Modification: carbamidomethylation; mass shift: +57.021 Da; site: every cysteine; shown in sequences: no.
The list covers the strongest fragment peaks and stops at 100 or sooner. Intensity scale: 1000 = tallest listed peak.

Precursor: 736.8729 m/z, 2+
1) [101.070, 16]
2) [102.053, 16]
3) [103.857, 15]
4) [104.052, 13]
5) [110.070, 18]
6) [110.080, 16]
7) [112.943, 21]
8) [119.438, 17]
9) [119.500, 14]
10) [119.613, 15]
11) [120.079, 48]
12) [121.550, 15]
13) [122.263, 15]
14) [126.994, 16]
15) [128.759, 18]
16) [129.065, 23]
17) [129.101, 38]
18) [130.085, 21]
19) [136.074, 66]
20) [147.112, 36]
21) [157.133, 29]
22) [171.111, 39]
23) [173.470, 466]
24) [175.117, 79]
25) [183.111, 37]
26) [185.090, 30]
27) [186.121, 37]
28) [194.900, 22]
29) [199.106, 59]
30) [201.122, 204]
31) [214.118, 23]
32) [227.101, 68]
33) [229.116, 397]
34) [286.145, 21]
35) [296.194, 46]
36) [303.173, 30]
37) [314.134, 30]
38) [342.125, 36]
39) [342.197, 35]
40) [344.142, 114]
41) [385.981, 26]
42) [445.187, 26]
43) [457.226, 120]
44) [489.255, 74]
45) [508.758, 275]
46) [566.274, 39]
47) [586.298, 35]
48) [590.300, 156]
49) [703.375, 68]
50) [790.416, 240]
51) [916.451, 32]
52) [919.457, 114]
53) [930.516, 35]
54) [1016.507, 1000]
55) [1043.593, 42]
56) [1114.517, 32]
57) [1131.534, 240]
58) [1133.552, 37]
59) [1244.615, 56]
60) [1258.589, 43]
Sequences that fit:
- LDIDPESITWQR - 99%
Modified residues: none
Formula: C65H101N17O22
Precursor mass error: +0.4 ppm
Backbone bonds with an ion: 10 of 11
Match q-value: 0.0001
Neutral mass: 1471.731 Da
Residues the ladder does not order: L1-D2
Peak assignments: y1 +R (175.117), y2 +Q (303.173), y3 +W (489.255), y4 +T (590.300), y5 +I (703.375), y6 +S (790.416), y7 +E (919.457), y8 +P (1016.507), y8++ (508.758), y9 +D (1131.534), y9++ (566.274), y10 +I (1244.615), b2 +LD (229.116), b3 +I (342.197), b4 +D (457.226), y2-NH3 (286.145), y9-NH3 (1114.517), a2 (201.122), internal PE-CO (199.106), internal PE (227.101), internal PES (314.134), internal DPE (342.125), internal DID (344.142), imm Q (101.070), imm E (102.053)

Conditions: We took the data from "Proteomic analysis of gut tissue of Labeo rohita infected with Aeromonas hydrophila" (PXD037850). Sample from Labeo rohita. The sample: material: intestine tissue; treatment: vehicle (PBS injection); time: 48 hours post infection. Proteolysis: trypsin. Spectra were recorded on Orbitrap Fusion using HCD fragmentation.